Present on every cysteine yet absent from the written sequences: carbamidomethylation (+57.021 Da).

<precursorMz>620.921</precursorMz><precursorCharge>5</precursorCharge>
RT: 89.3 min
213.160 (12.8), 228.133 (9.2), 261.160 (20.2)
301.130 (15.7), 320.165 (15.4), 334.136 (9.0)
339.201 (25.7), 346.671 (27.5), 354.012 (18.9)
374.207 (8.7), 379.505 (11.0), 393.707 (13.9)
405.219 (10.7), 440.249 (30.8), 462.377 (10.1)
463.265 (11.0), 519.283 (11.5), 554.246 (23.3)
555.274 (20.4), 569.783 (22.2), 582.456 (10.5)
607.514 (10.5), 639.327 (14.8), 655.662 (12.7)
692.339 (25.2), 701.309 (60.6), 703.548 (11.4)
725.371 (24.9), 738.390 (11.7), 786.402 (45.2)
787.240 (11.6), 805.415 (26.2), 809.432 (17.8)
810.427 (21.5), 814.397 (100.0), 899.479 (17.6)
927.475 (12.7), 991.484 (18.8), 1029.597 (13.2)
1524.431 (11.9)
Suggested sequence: ER(+10)EEFLIPIYHQVAVQFADLHDTPGR(+10) - 90%
Molecular formula: C128[13C]12H210N30[15N]8O41
Calculated mass: 3099.5681 Da
Matched intensity: 67%
Bonds covered: 11 of 25
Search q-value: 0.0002
From protein: Acetyl-CoA carboxylase 1 (ACACA, Q13085)
Position in protein: 2170-2195
Taxon: Homo sapiens
Observed mass: 3099.569 Da
Stretches of unproven order: E1-E4, P8-Q16, A18-D19, P24-R26
Peak labels: {"228.13": "int(QV)", "261.16": "int(FL)", "301.13": "int(YH)", "339.20": "y3+", "346.67": "y6++", "374.21": "int(PIY)", "440.25": "y4+", "554.25": "b4+", "555.27": "y5+", "569.78": "y10++", "639.33": "int(PIYHQ)", "692.34": "y6+", "701.31": "b5+", "725.37": "y19+++", "738.39": "int(PIYHQV)", "786.40": "a6+", "805.42": "y7+", "814.40": "b6+", "927.48": "b7+", "991.48": "y9+"}

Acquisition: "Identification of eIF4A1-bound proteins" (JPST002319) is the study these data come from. The sample was taken from Homo sapiens. The sample: strain: HEK293; material: cells; extract: streptavidin pulldown; silac mix: light naive cells vs heavy SBP-tagged eIF4A1-expressing cells. Digestion: trypsin. The instrument was Q Exactive.